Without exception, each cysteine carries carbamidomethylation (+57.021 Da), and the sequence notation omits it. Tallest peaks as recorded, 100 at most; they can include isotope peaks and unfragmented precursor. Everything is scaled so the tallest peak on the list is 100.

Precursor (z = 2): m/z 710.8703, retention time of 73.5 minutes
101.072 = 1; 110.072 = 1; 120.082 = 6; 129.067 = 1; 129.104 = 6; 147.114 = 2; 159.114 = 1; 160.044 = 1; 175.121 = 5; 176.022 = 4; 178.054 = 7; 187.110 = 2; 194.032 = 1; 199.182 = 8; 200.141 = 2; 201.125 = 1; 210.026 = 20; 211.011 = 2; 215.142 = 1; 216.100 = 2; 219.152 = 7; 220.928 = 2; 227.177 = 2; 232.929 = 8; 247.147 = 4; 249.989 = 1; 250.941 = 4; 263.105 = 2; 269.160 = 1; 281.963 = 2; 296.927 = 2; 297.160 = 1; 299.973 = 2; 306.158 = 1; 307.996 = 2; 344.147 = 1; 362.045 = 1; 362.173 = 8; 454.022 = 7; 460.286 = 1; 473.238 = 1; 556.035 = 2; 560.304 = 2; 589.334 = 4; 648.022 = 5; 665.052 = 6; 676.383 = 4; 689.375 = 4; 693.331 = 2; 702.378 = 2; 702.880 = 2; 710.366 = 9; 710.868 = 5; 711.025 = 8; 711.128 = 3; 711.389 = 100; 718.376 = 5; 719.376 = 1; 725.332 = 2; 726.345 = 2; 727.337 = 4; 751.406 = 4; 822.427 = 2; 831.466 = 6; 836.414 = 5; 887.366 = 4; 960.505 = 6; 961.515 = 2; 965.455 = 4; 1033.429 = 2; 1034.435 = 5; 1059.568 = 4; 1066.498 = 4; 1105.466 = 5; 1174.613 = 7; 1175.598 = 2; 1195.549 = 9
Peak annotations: 147.114 y1, 589.334 y6, 718.376 y7, 831.466 y8, 960.505 y9, 1059.568 y10, 1174.613 y11, 247.147 b2, 362.173 b3, 129.104 y1-18, 200.141 y2-18, 201.125 y2-17, 219.152 a2, 344.147 int. DVE, 120.082 immonium F, 719.376 y7+i, 961.515 y9+i
Sequence: VFDVEIEGADKAK, 99%
Mods: none; Calculated monoisotopic mass: 1419.7246 Da; Precursor error: +1.0 ppm; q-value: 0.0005

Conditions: Protein cleavage by trypsin. The mass spectrometer used for acquisition was Q Exactive.